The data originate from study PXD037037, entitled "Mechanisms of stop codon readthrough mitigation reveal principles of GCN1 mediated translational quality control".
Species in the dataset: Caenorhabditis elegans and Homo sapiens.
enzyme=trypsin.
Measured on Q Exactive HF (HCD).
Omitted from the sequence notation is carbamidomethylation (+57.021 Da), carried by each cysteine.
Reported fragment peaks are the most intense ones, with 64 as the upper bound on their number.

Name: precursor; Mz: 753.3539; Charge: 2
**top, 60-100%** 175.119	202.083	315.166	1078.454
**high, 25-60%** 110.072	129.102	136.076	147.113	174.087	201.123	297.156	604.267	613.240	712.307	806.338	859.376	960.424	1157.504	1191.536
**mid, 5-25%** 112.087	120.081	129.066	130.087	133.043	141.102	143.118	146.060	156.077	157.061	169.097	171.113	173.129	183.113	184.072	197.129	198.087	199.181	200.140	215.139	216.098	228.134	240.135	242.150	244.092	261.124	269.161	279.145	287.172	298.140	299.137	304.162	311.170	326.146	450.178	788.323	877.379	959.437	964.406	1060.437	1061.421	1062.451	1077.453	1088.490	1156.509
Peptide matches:
1) NSLINSAW[Oxidation]GNEER (0.90)
Mods: oxidation on W8; Molecular formula: C62H96N20O24; Calculated mass: 1504.6906 Da; Backbone bonds with an ion: 9 of 12; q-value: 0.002; Taxon: Caenorhabditis elegans; Measured neutral mass: 1504.693 Da; Order not shown by the fragments: N1-S2, G9-E11
Fragment annotation:
112.087 immonium R-NH3
173.129 internal-SL-CO
174.087 a2
175.119 y1
183.113 internal-SL-H2O
184.072 b2-H2O
200.140 internal-IN-CO
201.123 internal-SL
202.083 b2
216.098 internal-NE-CO
228.134 internal-IN
244.092 internal-NE
287.172 a3
297.156 b3-H2O
298.140 b3-NH3
304.162 y2
315.166 b3
604.267 y5
788.323 y6-H2O
806.338 y6
859.376 y7-H2O
877.379 y7
964.406 y8
1060.437 y9-H2O
1061.421 y9-NH3
1078.454 y9
1191.536 y10